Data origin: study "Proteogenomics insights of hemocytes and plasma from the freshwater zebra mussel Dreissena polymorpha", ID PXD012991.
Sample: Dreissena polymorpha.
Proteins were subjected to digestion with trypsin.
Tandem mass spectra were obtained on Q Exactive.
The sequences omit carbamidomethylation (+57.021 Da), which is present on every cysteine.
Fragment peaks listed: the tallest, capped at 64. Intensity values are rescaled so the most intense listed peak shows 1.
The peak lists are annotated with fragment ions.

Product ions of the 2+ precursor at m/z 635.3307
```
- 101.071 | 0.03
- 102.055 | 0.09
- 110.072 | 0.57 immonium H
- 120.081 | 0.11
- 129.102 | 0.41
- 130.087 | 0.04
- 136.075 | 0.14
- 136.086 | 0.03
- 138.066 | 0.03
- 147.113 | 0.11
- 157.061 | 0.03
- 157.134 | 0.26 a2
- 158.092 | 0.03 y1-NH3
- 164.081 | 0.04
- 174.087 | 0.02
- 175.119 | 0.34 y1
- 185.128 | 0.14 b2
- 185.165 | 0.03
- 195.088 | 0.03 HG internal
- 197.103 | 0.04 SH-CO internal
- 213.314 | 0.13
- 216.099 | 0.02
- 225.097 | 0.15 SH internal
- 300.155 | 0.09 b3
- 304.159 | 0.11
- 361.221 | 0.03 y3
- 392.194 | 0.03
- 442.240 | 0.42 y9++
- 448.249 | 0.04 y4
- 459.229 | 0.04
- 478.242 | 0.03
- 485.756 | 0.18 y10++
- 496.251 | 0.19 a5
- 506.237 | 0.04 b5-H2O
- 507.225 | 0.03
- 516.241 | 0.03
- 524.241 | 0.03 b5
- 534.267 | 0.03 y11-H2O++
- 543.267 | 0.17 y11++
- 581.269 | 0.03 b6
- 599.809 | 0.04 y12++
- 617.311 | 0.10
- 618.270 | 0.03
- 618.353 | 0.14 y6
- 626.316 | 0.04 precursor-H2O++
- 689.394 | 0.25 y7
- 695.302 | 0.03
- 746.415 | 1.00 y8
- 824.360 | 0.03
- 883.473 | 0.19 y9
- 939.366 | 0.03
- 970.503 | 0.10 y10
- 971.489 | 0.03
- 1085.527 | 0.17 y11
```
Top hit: ALDSHGAGLSSVR, probability 0.99
PTMs: none; Molecular formula: C52H88N18O19; Bond coverage: 10 of 12; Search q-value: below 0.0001; From protein: 2-amino-3-ketobutyrate coenzyme A ligase, mitochondrial (DPMN_006539, A0A9D4MWQ9); Neutral mass: 1268.647 Da; Stretches of unproven order: G8-L9, S11-V12